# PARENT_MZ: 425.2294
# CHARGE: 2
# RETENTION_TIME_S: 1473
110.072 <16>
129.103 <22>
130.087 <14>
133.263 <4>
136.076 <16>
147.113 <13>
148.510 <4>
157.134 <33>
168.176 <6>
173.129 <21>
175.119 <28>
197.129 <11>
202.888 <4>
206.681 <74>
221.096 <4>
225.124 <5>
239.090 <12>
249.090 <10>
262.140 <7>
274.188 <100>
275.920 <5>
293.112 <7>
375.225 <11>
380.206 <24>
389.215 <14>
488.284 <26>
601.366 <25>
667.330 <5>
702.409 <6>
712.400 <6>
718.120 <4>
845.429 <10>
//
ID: M(+15.99)TIVDVR
Confidence: confident, 99%
Other candidates: none close
PTMs: oxidation on M1
Formula: C35H64N10O12S
Species: Pyrococcus furiosus
Measured neutral mass: 848.444 Da
Peak identities: 175.119 [y1] | 221.096 [a2] | 249.090 [b2] | 274.188 [y2] | 389.215 [y3] | 488.284 [y4] | 601.366 [y5] | 702.409 [y6]

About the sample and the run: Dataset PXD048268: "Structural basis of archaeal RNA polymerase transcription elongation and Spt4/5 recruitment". Species sampled: Pyrococcus furiosus. Structure-function study of archaeal RNA polymerase and Spt4/5 in Pyrococcus furiosus. Affinity purification-mass spectrometry compared His-tagged RNA polymerase (rpoD-tagged strain) pulldowns with a His-tag-only control strain to identify interacting proteins, four replicates each. Experimental condition: strain: HisOnly; material: His-tag affinity eluate from cell lysate; genotype: plasmid expressing 6xHis-tag only; treatment: pulldown bait: His-tag only (control); time: 12 hours growth; medium: half-strength SME with yeast extract, peptone, pyruvate; setting: 95 °C, anaerobic. Peptides were generated by digestion with trypsin. For these measurements the instrument was Q Exactive HF.